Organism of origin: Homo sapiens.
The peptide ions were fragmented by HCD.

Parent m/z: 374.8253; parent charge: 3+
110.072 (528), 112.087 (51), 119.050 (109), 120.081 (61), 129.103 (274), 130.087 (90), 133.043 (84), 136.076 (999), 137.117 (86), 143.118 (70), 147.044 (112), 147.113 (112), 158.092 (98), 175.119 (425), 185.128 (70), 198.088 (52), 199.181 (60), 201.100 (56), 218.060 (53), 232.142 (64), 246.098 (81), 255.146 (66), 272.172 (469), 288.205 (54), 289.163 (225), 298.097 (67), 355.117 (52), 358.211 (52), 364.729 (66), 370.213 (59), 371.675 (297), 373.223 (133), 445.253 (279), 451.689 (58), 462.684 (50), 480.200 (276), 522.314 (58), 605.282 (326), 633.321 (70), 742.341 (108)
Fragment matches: [(175.12, "y1 +R"), (232.14, "y2 +G"), (289.16, "y3 +G"), (445.25, "y5 +GV"), (605.28, "y6 +C(cam)"), (742.34, "y7 +H"), (371.68, "y7²⁺"), (451.69, "y8²⁺ +C(cam)"), (480.20, "y9²⁺ +G"), (158.09, "y1-NH3"), (218.06, "int. GC(cam)"), (298.10, "int. C(cam)H"), (355.12, "int. GC(cam)H"), (110.07, "imm. H"), (112.09, "imm. R-NH3"), (133.04, "imm. C(cam)"), (136.08, "imm. Y")]
Shortlist:
#1 YGC(cam)HC(cam)GVGGR (prob. 99%)
Chemical formula: C44H67N17O14S2 | Theoretical neutral mass: 1121.4495 Da | Mass error: +4.1 ppm | Explained intensity: 63% | Bond coverage: 8 of 9 | Precursor neutral mass: 1121.454 Da | Stretches of unproven order: G6-V7